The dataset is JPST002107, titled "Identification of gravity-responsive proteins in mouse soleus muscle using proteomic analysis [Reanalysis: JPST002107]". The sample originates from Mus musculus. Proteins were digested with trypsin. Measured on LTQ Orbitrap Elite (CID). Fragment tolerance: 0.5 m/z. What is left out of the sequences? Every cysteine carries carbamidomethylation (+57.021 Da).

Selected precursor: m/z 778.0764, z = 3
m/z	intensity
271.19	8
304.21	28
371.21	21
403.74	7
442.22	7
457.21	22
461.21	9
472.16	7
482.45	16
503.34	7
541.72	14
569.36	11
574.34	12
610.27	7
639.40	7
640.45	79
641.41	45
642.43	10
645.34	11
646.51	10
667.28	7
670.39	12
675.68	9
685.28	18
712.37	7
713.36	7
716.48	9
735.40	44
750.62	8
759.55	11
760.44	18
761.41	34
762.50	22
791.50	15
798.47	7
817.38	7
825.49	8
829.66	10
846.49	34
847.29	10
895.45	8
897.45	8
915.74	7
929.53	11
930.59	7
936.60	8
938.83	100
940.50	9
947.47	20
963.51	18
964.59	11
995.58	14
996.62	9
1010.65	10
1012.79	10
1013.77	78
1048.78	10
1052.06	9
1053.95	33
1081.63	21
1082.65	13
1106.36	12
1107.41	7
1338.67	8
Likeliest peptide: ILDDPSPPQPGEEKLAALTAGGR
Match probability: 0.90
Lower-ranked matches: none in contention
PTMs: none; Taxon: Mus musculus; Order taken from the database: P5-S6, P7-Q9, P10-K14, T19-R23
What each peak is: 271.19 y3-H2O; 457.21 b4; 461.21 y5; 482.45 b9++; 574.34 y6; 645.34 y7; 685.28 y14++; 716.48 y8; 817.38 b8-H2O; 829.66 y9; 846.49 y17++; 929.53 y19-H2O++; 936.60 b18++; 938.83 y19++; 940.50 y10-NH3; 963.51 b9; 964.59 b9 iso1; 1013.77 b20-H2O++; 1053.95 y21++